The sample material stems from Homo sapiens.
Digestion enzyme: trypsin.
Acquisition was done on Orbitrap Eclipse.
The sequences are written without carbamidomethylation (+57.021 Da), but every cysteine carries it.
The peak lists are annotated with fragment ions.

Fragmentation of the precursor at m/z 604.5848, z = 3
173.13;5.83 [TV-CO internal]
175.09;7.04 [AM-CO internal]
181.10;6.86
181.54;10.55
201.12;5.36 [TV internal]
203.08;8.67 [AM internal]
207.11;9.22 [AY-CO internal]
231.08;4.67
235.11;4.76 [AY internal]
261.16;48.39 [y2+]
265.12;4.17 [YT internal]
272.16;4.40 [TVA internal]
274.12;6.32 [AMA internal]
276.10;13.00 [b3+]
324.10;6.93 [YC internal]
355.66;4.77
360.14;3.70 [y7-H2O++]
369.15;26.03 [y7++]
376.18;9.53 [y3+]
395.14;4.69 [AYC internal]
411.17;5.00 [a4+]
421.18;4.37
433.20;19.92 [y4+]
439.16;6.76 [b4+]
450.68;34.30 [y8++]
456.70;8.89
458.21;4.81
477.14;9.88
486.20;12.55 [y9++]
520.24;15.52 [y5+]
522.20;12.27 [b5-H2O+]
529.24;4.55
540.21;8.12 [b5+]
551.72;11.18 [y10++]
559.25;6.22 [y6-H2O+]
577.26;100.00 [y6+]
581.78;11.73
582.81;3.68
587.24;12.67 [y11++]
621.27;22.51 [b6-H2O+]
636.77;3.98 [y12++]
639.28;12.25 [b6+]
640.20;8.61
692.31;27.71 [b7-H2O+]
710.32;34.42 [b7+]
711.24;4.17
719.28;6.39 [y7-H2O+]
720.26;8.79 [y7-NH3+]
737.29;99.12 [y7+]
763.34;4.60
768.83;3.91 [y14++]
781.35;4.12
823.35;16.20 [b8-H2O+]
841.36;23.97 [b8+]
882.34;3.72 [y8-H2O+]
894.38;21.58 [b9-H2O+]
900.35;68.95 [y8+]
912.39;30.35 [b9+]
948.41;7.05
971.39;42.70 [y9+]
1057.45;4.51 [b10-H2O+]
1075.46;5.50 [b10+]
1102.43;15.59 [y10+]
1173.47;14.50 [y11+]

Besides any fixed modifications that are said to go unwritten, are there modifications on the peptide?
Yes. Mods: deamidation on N15.

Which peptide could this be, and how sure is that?
SGMYTVAMAYCGSGN(+0.98)NK
Confidence: 90%
Other possibilities: SGMYTVAMAYCGSGNN(+0.98)K, 10%
The fragments leave the site open.

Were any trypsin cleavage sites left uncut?
None were missed.